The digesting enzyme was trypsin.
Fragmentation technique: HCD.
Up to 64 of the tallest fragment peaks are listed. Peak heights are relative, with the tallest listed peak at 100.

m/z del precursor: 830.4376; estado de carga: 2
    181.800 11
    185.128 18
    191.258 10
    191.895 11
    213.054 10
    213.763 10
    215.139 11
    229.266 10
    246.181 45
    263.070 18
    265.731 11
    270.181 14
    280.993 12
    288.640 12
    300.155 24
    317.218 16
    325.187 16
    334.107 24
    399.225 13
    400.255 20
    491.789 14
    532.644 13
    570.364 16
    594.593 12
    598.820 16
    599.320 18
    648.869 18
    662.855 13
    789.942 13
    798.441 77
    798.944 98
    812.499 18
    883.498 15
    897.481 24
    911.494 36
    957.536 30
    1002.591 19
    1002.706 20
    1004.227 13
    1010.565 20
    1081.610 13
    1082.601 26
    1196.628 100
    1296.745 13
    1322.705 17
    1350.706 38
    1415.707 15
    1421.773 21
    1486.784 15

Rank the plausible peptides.
#1 ALDVLRNEVADM[Oxidation]AVK (99%)

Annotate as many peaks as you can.
mz,ion
1196.628,b11
798.944,precursor-CH4SO++ isotope
798.441,precursor-CH4SO++
246.181,y2
1350.706,b13-CH4SO
911.494,b8
334.107,internal ADM[Oxidation]
300.155,b3
1010.565,b9
400.255,y4-CH4SO
185.128,b2
599.320,b11++ isotope
317.218,y3
598.820,b11++
883.498,a8
399.225,b4
1081.610,b10

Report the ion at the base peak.
It is b11 at m/z 1196.628: the first 11 residues (ALDVLRNEVAD), charge 1+.

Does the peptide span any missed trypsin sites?
1 in total, after R6.

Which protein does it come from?
ATP synthase subunit b (atpF, Q8KGE9), residues 130 to 144.